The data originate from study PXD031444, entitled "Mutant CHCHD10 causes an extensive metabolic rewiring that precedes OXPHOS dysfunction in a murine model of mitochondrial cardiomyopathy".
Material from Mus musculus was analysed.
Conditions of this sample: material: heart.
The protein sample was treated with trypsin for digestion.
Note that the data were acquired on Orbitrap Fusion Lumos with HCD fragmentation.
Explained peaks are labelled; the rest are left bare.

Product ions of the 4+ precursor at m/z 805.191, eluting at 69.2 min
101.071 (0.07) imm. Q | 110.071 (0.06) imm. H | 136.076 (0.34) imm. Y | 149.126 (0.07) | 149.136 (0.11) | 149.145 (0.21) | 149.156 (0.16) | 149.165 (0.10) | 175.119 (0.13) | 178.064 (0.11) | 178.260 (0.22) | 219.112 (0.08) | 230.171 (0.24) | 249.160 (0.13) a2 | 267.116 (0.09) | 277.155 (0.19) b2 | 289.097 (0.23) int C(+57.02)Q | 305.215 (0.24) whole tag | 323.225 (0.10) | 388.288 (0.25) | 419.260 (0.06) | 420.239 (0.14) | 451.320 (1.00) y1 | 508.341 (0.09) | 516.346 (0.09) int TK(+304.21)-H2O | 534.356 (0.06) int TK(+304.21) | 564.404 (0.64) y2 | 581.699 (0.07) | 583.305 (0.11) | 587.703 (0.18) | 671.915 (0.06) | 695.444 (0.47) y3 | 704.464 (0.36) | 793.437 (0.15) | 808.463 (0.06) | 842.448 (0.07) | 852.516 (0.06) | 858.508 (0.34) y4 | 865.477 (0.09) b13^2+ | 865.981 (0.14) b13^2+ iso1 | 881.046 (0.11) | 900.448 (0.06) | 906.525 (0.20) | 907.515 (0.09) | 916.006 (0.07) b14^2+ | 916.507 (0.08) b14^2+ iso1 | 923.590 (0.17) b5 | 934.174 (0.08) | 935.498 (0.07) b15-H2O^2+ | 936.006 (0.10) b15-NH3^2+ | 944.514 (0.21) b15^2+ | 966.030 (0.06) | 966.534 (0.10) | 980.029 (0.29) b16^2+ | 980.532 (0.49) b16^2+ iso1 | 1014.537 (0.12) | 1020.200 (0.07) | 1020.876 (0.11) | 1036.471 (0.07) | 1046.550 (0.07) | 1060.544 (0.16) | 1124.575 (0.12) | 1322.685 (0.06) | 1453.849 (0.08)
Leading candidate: YLLTK(+304.21)PAHIGSEDTGAC(+57.02)QLYMLK(+304.21)
Estimated confidence: 90%
Lower-ranked matches: -
Modified residues: a TMTpro tag on K5, carbamidomethylation on C17 and a TMTpro tag on K23; Formula: C132[13C]14H235N31[15N]4O41S2; Calculated monoisotopic mass: 3216.7172 Da; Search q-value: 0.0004; Source protein: von Willebrand factor A domain-containing protein 8 (Vwa8, Q8CC88); Protein's organism: Mus musculus; Order not fixed by the main ion series: Y1-L2, L3-K5, P6-D13, C17-L19